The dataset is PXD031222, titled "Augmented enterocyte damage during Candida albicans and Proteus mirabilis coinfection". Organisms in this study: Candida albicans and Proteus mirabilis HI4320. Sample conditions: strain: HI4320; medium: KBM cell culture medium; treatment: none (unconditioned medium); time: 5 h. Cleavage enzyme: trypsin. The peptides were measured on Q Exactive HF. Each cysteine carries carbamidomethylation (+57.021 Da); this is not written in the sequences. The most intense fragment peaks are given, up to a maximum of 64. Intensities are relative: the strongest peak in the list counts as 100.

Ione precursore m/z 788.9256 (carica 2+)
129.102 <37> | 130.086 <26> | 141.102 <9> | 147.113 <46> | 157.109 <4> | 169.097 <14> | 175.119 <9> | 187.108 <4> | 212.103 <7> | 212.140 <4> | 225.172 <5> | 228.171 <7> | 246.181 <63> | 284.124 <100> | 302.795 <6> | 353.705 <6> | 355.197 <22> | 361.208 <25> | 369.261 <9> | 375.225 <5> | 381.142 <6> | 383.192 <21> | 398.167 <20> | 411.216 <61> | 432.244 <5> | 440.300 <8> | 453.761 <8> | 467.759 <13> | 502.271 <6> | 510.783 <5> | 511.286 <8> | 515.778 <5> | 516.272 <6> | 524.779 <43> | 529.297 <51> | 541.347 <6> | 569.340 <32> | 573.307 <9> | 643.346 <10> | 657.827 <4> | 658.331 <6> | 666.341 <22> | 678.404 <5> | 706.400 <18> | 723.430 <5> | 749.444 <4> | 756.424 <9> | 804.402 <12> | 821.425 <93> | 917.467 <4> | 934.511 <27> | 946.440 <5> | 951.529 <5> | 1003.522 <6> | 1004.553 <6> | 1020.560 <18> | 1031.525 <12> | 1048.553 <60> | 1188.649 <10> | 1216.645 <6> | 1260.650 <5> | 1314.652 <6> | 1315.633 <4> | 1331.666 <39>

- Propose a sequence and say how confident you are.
  1. RLVAEHDINPADVK (prob. 99%)

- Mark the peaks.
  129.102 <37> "y(1)-H2O" | 130.086 <26> "y(1)-NH3" | 141.102 <9> "internal PA-CO" | 147.113 <46> "y(1)" | 157.109 <4> "unassigned" | 169.097 <14> "internal PA" | 175.119 <9> "unassigned" | 187.108 <4> "unassigned" | 212.103 <7> "internal NP" | 212.140 <4> "unassigned" | 225.172 <5> "unassigned" | 228.171 <7> "y(2)-H2O" | 246.181 <63> "y(2)" | 284.124 <100> "internal PAD" | 302.795 <6> "unassigned" | 353.705 <6> "unassigned" | 355.197 <22> "unassigned" | 361.208 <25> "y(3)" | 369.261 <9> "b(3)" | 375.225 <5> "unassigned" | 381.142 <6> "unassigned" | 383.192 <21> "internal PADV" | 398.167 <20> "internal NPAD" | 411.216 <61> "b(7)^2+" | 432.244 <5> "y(4)" | 440.300 <8> "b(4)" | 453.761 <8> "unassigned" | 467.759 <13> "b(8)^2+" | 502.271 <6> "unassigned" | 510.783 <5> "unassigned" | 511.286 <8> "y(5)-H2O" | 515.778 <5> "b(9)-H2O^2+" | 516.272 <6> "b(9)-NH3^2+" | 524.779 <43> "b(9)^2+" | 529.297 <51> "y(5)" | 541.347 <6> "a(5)" | 569.340 <32> "b(5)" | 573.307 <9> "b(10)^2+" | 643.346 <10> "y(6)" | 657.827 <4> "b(12)-NH3^2+" | 658.331 <6> "b(12)-NH3^2+ isotope" | 666.341 <22> "b(12)^2+" | 678.404 <5> "a(6)" | 706.400 <18> "b(6)" | 723.430 <5> "unassigned" | 749.444 <4> "unassigned" | 756.424 <9> "y(7)" | 804.402 <12> "b(7)-NH3" | 821.425 <93> "b(7)" | 917.467 <4> "unassigned" | 934.511 <27> "b(8)" | 946.440 <5> "unassigned" | 951.529 <5> "unassigned" | 1003.522 <6> "unassigned" | 1004.553 <6> "unassigned" | 1020.560 <18> "a(9)" | 1031.525 <12> "b(9)-NH3" | 1048.553 <60> "b(9)" | 1188.649 <10> "a(11)" | 1216.645 <6> "b(11)" | 1260.650 <5> "unassigned" | 1314.652 <6> "b(12)-NH3" | 1315.633 <4> "unassigned" | 1331.666 <39> "b(12)"

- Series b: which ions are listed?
  b3, b4, b5, b6, b7, b8, b9, b10, b11 and b12.

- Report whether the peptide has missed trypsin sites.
  Yes, 1: after R1.

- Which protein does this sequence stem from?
  Dihydrolipoyllysine-residue succinyltransferase component of 2-oxoglutarate dehydrogenase complex (sucB, B4ESR0, Proteus mirabilis), residues 120 to 133.

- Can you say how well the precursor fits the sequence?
  theoretical_mz=788.9257; error=-0.2 ppm.